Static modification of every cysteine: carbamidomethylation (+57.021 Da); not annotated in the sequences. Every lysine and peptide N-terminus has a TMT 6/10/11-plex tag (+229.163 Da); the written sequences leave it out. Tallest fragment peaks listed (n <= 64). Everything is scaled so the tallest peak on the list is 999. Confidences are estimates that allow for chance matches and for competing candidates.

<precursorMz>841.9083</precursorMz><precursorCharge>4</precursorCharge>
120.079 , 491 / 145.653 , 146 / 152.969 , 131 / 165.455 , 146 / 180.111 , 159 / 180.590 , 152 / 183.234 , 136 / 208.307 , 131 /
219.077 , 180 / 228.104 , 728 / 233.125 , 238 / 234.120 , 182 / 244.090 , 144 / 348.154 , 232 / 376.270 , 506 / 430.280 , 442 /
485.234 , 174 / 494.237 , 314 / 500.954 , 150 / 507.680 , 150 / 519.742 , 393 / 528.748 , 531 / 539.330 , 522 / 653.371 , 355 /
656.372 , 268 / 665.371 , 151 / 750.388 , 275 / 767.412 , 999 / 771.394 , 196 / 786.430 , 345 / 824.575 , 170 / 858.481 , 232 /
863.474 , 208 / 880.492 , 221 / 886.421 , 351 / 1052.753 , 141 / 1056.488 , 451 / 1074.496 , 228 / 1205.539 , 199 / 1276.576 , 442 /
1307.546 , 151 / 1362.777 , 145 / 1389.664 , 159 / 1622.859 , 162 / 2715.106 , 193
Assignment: SLPEDDTSMAILSMLQDM(ox)NFINNYK
Assignment confidence: weak
Other candidates: SLPEDDTSMAILSM(ox)LQDMNFINNYK [weak]
Too few site-determining ions to place the modification firmly.
Measured neutral mass: 3363.604 Da
Fragment ions, taking the likeliest candidate: F immonium (120.079), int(SM) (219.077), int(QD) (244.090), y(1) (376.270), b(2) (430.280), y(2) (539.330), y(3) (653.371), b(4) (656.372), y(4)-NH3 (750.388), y(4) (767.412), b(5) (771.394), y(5)-NH3 (863.474), y(5) (880.492), b(6) (886.421), b(8)-H2O (1056.488), b(8) (1074.496), b(9) (1205.539), b(10) (1276.576), b(11) (1389.664)

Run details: Sampled organism(s): Mus musculus. Sample details: run type: fraction series; material: striatum; mixed conditions: vehicle + L-dopa and sitagliptin + L-dopa; fraction: fraction 11. Peptides were produced with trypsin as the protease. Data were collected with HCD fragmentation on Orbitrap Exploris 240.